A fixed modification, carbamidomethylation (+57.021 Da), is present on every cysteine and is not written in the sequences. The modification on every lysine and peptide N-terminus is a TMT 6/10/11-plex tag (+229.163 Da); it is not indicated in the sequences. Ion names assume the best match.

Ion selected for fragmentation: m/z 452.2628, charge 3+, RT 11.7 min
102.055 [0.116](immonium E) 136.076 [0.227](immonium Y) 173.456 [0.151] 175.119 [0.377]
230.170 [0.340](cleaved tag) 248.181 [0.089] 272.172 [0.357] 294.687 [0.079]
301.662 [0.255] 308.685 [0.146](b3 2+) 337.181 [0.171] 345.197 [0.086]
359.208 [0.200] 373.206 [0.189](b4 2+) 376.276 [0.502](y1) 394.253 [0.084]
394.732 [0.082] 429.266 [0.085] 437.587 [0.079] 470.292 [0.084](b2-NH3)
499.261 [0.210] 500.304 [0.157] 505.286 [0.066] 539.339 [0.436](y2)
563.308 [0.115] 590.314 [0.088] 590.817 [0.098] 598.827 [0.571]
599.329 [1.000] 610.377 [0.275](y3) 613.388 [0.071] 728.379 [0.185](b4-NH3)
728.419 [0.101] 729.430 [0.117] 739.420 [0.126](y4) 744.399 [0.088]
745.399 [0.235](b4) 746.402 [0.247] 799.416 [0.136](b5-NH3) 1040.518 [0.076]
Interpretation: RTEEAYK (prob. 0.99)
PTMs: only the fixed ones
Formula: C54[13C]8H101N13[15N]2O18
Calculated monoisotopic mass: 1353.7658 Da
Bonds covered: 4 of 6
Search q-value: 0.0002
Source protein: Ceramide transfer protein (CERT1, Q9Y5P4)
Species: Homo sapiens

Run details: The sample derives from Homo sapiens. Sample conditions: material: sperm from semen; clinical group: normal. Digested with trypsin. Acquisition details: instrument Orbitrap Fusion, fragmentation HCD.